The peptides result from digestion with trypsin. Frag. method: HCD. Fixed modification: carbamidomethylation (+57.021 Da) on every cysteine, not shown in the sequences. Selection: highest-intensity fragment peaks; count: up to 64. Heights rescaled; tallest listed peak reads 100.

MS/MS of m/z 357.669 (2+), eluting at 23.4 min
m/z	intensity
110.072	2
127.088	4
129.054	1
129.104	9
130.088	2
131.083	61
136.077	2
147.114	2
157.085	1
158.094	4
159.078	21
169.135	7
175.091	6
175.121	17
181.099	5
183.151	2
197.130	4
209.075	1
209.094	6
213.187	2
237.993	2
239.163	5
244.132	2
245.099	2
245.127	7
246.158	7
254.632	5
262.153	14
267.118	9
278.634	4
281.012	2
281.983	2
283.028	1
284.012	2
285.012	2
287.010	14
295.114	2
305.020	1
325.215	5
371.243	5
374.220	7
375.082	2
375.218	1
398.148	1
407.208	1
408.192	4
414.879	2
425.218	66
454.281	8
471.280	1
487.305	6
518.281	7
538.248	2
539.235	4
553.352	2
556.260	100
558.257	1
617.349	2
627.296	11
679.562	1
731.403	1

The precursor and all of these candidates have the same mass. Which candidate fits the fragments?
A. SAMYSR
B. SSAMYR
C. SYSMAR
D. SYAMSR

Option: A; peptide: SAMYSR. b and y ions with a match: 7 for A, 2 for B, 3 for C and 3 for D.

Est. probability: 0.99
Fragment annotation: a_2 at 131.083 | imm Y at 136.077 | y_1-NH3 at 158.094 | b_2 at 159.078 | y_1 at 175.121 | y_2-NH3 at 245.127 | y_2 at 262.153 | internal MY-CO at 267.118 | y_4^2+ at 278.634 | internal MY at 295.114 | y_3-H2O at 407.208 | y_3-NH3 at 408.192 | y_3 at 425.218 | y_4-H2O at 538.248 | y_4-NH3 at 539.235 | y_4 at 556.260 | y_5 at 627.296